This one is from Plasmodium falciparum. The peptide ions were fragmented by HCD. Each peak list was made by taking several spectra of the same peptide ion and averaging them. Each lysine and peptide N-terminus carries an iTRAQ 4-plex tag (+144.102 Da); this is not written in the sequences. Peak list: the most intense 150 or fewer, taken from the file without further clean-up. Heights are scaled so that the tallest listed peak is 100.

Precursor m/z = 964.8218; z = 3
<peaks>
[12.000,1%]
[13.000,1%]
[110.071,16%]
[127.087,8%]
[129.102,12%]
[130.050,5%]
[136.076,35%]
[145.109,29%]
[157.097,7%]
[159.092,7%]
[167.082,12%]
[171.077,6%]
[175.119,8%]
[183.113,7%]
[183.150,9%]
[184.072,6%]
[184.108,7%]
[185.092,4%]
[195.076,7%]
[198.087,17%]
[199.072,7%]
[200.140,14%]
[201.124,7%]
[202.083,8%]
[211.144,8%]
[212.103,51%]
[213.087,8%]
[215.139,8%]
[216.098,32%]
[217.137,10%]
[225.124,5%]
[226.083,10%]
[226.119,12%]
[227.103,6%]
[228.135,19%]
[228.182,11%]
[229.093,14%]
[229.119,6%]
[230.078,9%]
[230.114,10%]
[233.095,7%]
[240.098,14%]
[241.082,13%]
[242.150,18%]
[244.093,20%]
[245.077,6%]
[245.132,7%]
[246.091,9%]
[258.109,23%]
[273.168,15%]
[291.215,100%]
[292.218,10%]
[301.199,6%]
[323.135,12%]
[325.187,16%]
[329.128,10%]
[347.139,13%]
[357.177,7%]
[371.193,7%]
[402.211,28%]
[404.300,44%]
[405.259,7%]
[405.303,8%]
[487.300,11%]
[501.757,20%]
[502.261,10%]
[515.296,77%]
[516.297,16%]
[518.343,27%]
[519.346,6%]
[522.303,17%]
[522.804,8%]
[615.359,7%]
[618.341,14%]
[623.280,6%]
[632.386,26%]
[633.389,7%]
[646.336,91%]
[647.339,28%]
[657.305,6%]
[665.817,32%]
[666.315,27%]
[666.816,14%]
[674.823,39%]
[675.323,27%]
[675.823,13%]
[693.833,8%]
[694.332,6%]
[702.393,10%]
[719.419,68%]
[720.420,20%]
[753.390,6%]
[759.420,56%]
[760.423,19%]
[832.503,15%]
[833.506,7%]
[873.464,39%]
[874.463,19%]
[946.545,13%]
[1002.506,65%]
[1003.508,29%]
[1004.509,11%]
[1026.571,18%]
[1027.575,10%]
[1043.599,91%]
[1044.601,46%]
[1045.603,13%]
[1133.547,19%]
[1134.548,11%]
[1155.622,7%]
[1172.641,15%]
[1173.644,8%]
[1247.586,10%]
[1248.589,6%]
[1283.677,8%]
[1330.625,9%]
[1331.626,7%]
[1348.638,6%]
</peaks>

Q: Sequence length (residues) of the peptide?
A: It has 22 residues.

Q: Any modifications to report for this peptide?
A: None to report.

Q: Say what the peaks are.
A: 291.215 y1, 404.300 y2, 518.343 y3, 632.386 y4, 719.419 y5, 832.503 y6, 946.545 y7, 1043.599 y8, 522.303 y8 2+, 1172.641 y9, 273.168 b1, 402.211 b2, 515.296 b3, 646.336 b4, 759.420 b5, 873.464 b6, 1002.506 b7, 1133.547 b8, 1247.586 b9, 1348.638 b10, 615.359 y4-NH3, 702.393 y5-NH3, 1026.571 y8-NH3, 1155.622 y9-NH3, 1283.677 y10-NH3, 1330.625 b10-H2O, 487.300 a3, 618.341 a4, 183.113 IS-H2O internal, 184.072 SN-H2O internal, 184.108 PN-CO internal, 198.087 NT-H2O internal, 200.140 LN-CO internal, 201.124 IS internal, 202.083 SN internal, 212.103 PN internal, 216.098 NT internal, 217.137 LM-CO internal, 226.083 NE-H2O internal, 227.103 EP internal, 228.135 LN internal, 229.093 NN internal, 230.114 QE-CO internal, 233.095 TM internal, 240.098 QE-H2O internal, 242.150 LQ internal, 244.093 NE internal, 245.132 LM internal, 246.091 MN internal, 258.109 QE internal, 325.187 PNI internal, 329.128 MNT-H2O internal, 347.139 MNT internal, 357.177 LNE internal, 371.193 LQE internal, 145.109 whole tag, 292.218 y1 iso1, 405.303 y2 iso1, 516.297 b3 iso1, 519.346 y3 iso1, 522.804 y8 2+ iso1, 633.389 y4 iso1, 647.339 b4 iso1, 720.420 y5 iso1, 760.423 b5 iso1, 833.506 y6 iso1, 874.463 b6 iso1, 1003.508 b7 iso1, 1004.509 b7 iso2, 1027.575 y8-NH3 iso1, 1044.601 y8 iso1, 1045.603 y8 iso2, 1134.548 b8 iso1, 1173.644 y9 iso1, 1248.589 b9 iso1, 1331.626 b10-H2O iso1

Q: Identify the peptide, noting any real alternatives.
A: QELMLNEMNTMLQEPNISNNLK [0.99]

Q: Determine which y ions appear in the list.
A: y1, y2, y3, y4, y5, y6, y7, y8 and y9.

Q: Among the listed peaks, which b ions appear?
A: b1, b2, b3, b4, b5, b6, b7, b8, b9 and b10.

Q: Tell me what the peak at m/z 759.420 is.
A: You are looking at b5 at m/z 759.420, which corresponds to the first 5 residues (QELML), charge 1+.